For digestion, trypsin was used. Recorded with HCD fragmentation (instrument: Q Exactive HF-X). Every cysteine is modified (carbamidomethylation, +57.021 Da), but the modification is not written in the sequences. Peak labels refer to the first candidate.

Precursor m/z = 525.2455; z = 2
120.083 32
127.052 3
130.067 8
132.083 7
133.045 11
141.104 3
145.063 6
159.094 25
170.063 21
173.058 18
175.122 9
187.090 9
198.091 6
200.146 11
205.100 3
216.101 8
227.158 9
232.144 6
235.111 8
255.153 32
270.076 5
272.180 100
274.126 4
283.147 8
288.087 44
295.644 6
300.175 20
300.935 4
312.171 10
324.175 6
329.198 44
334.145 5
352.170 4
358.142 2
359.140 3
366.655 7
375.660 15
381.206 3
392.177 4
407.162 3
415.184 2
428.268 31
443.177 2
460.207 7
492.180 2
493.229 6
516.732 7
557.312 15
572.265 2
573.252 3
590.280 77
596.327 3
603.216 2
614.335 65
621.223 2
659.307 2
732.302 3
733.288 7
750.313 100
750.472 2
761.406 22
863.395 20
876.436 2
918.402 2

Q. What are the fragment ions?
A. 133.045 = imm C(cam), 159.094 = imm W, 175.122 = y1, 232.144 = y2, 272.180 = a2, 274.126 = internal IC, 295.644 = y5^2+, 300.175 = b2, 366.655 = y6-18^2+, 375.660 = y6^2+, 392.177 = y3, 460.207 = b3, 493.229 = y4, 516.732 = parent-17^2+, 572.265 = y5-18, 573.252 = y5-17, 590.280 = y5, 732.302 = y6-18, 733.288 = y6-17, 750.313 = y6, 863.395 = y7

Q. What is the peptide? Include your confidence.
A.
#1 WICPTCGR (prob. 0.99)

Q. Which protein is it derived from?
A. Adenylate kinase (adk, A0A1D2KD15, Brochothrix thermosphacta), residues 128 to 135.

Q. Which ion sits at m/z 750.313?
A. For m/z 750.313, the assignment is y6: the last 6 residues (CPTCGR), charge 1+.

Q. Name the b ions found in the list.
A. b2 and b3.

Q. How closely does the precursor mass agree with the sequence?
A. Calculation gives m/z 525.2364, hence an error of +17.3 ppm.